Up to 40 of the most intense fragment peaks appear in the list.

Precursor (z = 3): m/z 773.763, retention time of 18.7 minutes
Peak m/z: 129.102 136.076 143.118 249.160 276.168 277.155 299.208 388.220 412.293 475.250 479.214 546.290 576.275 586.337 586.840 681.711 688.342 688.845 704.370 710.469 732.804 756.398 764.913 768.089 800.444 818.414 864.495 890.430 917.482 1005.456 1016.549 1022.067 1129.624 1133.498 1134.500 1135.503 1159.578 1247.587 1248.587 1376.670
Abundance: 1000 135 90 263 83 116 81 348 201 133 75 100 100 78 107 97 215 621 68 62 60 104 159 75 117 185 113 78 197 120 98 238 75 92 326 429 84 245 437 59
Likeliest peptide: YLSDLKAGDKVLVVNKNGETR
How sure: confident
Modifications: none; Share of listed intensity explained: 29%; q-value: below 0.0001; Source protein: 3-dehydroquinate synthase (aroB', Q6M1B0); Protein positions: 262-282; Protein's organism: Methanococcus maripaludis; Observed mass: 2318.267 Da
Matched peaks: Y immonium 136.076; a2 249.160; y2 276.168; b2 277.155; b4 479.214; b10++ 546.290; y5 576.275; y19+++ 681.711; y6 704.370; parent-NH3+++ 768.089; y15++ 800.444; y7 818.414; y16++ 864.495; y8 917.482; y9 1016.549; y19++ 1022.067; y10 1129.624
Apparently also in the isolation window: GIKIEDDDIASPSGK (2+, m/z 772.90): b3 299.208; y4 388.220; b4 412.293; y5 475.250; y11 1133.498

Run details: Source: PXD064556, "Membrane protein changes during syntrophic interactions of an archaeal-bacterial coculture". The study covers Nitratidesulfovibrio vulgaris str. Hildenborough and Methanococcus maripaludis S2. The peptides come from proteins digested with trypsin. Mass spectrometer: Orbitrap Exploris 480. Fragmentation method: HCD.